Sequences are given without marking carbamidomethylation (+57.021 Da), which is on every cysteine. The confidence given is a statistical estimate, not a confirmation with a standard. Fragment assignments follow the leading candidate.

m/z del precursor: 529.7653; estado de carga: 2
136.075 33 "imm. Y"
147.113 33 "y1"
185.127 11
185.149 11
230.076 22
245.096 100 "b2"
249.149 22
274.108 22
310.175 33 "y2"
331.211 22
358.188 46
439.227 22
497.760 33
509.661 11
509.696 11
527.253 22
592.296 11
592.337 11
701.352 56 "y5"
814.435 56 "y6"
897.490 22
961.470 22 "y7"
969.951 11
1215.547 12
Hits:
* PM(+15.99)IYVEYK (confidence 98%)
Modifications: oxidation on M2 | Molecular formula: C50H75N9O14S | Calculated monoisotopic mass: 1057.5154 Da | Mass error: +0.6 ppm | Cleavages seen: 5 of 7 | Neutral mass: 1057.516 Da | Order not shown by the fragments: Y4-E6

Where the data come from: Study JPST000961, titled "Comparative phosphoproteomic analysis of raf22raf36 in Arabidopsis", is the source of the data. The analysed material came from Arabidopsis thaliana. Enzymatic digestion was performed using trypsin. Instrument for these spectra: TripleTOF 5600.